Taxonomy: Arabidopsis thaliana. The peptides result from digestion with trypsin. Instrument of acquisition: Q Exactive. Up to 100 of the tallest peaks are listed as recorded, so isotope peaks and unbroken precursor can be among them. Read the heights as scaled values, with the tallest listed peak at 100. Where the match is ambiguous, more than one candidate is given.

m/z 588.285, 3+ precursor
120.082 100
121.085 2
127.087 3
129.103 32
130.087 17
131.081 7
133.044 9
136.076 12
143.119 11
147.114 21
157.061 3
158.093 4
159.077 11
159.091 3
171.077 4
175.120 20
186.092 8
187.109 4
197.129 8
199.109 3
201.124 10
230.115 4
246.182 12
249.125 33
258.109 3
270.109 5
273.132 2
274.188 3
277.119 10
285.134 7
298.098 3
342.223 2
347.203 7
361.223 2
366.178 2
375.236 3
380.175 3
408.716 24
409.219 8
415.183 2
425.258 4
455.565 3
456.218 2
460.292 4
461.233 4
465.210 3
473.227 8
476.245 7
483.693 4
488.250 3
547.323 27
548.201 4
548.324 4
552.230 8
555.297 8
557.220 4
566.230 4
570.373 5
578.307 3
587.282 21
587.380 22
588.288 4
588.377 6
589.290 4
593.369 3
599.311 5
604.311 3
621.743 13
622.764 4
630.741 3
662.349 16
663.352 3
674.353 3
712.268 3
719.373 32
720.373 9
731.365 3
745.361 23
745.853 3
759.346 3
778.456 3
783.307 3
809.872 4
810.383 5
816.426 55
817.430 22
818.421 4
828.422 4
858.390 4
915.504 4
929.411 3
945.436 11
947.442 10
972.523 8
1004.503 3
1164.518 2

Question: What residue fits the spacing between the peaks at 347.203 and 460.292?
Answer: Gap: 113.089 | Match: leucine or isoleucine (L/I) | Residue mass: 113.084

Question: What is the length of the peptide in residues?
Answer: Residue count: 15.

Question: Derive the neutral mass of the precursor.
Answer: 1761.833 Da, which is the difference m/z − 1.00728 multiplied by 3.

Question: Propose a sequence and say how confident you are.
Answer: KWFHC(cam)STPGDSLTAR, 99%

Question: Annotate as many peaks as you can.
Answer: 120.08 = Imm-F | 121.09 = Imm-F 13C | 133.04 = Imm-C(cam) | 158.09 = b2²⁺ | 159.09 = Imm-W | 175.12 = y1 | 199.11 = TP internal | 201.12 = SL internal | 270.11 = PGD internal | 285.13 = FH internal | 298.10 = HC(cam) internal | 347.20 = y3 | 380.18 = b5²⁺ | 408.72 = y8²⁺ | 409.22 = y8²⁺ 13C | 415.18 = b6-NH3²⁺ | 460.29 = y4 | 465.21 = b7-H2O²⁺ | 547.32 = y5 | 548.32 = y5 13C | 588.29 = precursor³⁺ | 599.31 = b4 | 662.35 = y6 | 663.35 = y6 13C | 719.37 = y7 | 720.37 = y7 13C | 759.35 = b5 | 816.43 = y8 | 817.43 = y8 13C | 929.41 = b7-H2O | 1004.50 = y10

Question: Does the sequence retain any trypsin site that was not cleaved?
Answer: 1, on the C-terminal side of K1.

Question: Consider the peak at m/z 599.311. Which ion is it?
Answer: At m/z 599.311: b4, corresponding to the first 4 residues (KWFH), charge 1+.

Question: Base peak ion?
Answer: m/z 120.082 is Imm-F: the immonium ion of phenylalanine.

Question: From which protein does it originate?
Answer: Thiohydroximate-O-sulfate sulfur/sulfate-lyase (nitrile-forming) NSP1 (NSP1, Q9SDM9), residues 305 to 319; the same sequence is also encoded elsewhere (other genes: 5).